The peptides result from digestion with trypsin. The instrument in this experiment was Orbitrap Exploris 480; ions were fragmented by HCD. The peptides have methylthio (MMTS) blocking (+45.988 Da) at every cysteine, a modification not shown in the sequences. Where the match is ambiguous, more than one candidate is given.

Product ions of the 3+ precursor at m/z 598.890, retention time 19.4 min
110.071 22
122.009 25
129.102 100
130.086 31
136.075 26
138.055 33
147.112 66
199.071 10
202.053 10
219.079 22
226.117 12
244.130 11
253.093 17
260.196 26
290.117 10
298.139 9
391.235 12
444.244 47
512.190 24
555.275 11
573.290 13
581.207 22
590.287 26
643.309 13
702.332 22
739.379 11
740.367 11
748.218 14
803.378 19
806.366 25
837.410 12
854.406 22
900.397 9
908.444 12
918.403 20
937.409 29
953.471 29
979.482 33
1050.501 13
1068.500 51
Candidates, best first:
  HDMGASCEDTEEPAEK - firm
PTMs: only the fixed ones | Theoretical neutral mass: 1793.6543 Da | Explained intensity: 48% | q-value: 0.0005 | Order not shown by the fragments: H1-D2, M3-A5, S6-C7, P13-E15
Peak assignments:
129.10 y1-H2O
147.11 y1
444.24 y4
130.09 y1-NH3
512.19 b5
581.21 b6-H2O
702.33 y6
110.07 imm H
918.40 y8
803.38 y7
253.09 b2
748.22 b7
573.29 y5
555.28 y5-H2O
298.14 internal-EPA
900.40 y8-H2O
Looks chimeric with: KDVDNAYMIK (2+, m/z 598.80): b2 244.13, y2 260.20, y3 391.24, y6 739.38, b7 806.37, y7 854.41, b8 937.41, y8 953.47, y9 1068.50